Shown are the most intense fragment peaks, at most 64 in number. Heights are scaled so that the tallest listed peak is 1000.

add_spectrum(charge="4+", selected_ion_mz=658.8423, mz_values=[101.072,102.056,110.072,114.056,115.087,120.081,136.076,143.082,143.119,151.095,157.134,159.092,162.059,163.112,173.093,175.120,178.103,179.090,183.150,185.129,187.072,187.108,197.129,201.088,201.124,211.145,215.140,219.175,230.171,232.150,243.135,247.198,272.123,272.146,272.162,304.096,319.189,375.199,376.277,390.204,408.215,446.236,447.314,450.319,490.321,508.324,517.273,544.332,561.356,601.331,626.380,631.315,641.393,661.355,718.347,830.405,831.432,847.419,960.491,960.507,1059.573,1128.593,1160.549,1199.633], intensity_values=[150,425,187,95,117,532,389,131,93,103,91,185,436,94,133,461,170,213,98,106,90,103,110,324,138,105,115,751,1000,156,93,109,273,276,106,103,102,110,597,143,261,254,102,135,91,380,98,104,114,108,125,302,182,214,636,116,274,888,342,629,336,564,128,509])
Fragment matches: 175.120 -> y1 | 375.199 -> y3 | 446.236 -> y4 | 517.273 -> y5 | 631.315 -> y6 | 718.347 -> y7 | 831.432 -> y8 | 1160.549 -> y11 | 304.096 -> b2 | 661.355 -> b3 | 847.419 -> b5 | 960.507 -> b6 | 1059.573 -> b7 | 1128.593 -> b8-H2O | 1199.633 -> b9-H2O | 162.059 -> a1 | 115.087 -> AA-CO internal | 143.082 -> AA internal | 157.134 -> AI-CO internal | 173.093 -> AE-CO internal | 185.129 -> AI internal | 187.072 -> GE internal | 187.108 -> VS internal | 201.088 -> AE internal | 201.124 -> LS internal | 215.140 -> EL-CO internal | 243.135 -> EL internal | 272.123 -> AAE internal | 272.162 -> SAI internal | 544.332 -> K[TMT6plex]GE internal | 102.056 -> imm E | 230.171 -> cleaved tag
Ranked matches:
1) [Acetyl]-M[Oxidation]NK[TMT6plex]GELVSAIAAEAELSNAAAER, near certain, 99%
Calculated mass: 2631.3377 Da | Intensity explained: 58% | Observed mass: 2631.340 Da | Residues the ladder does not order: M1-N2, G4-E5, S8-A12, E13-E15, A21-E22

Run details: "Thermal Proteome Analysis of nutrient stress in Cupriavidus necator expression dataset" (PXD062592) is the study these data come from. The sample was prepared from Cupriavidus necator H16. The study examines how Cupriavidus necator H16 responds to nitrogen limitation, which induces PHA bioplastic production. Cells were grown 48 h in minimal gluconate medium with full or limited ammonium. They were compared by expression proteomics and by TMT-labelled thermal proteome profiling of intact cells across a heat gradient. The sample: strain: H16; material: cells. Protease for the digest: trypsin. Mass spectrometer: Q Exactive. Fragment m/z values are singly charged equivalents where a charge could be assigned, and as recorded otherwise.